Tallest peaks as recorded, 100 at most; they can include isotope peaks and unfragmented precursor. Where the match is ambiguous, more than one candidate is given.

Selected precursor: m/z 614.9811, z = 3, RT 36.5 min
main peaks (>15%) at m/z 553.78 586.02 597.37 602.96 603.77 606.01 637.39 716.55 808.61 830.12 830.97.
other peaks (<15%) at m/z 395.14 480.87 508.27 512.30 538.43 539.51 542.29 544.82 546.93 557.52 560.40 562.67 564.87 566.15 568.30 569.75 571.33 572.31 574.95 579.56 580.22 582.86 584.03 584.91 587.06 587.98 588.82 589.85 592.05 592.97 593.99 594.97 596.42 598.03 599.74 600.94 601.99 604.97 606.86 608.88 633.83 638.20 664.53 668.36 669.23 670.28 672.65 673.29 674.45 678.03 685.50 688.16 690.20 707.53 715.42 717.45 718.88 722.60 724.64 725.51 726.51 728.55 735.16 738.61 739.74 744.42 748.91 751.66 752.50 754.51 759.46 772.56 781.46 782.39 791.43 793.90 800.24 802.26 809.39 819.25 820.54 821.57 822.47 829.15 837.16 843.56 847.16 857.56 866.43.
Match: SPPLLESPDASRESMVK
Certainty: 99%
Mods: none; Molecular formula: C78H131N21O28S; Calculated mass: 1841.9193 Da; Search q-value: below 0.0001; Protein: Sorting nexin-17 (Snx17, Q8BVL3); Observed mass: 1841.921 Da; Order taken from the database: S1-P2, S7-P8, D9-K17
Explained peaks: y15(3+) at 553.78; y11(2+) at 603.77; b6 at 637.39; b6 13C at 638.20; y12(2+) at 668.36; y14(2+) at 781.46; b8 at 821.57; b8 13C at 822.47; y15(2+) at 830.12

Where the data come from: In terms of species, the sample is from Mus musculus. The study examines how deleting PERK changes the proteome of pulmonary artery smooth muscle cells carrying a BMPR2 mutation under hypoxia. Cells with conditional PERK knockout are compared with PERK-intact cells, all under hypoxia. Recorded for this sample: material: pulmonary artery smooth muscle cells; treatment: hypoxia. Digestion enzyme: trypsin. The mass spectrometer used for acquisition was Orbitrap Fusion ETD. Fragments were measured at unit resolution, so match them within 0.5 m/z.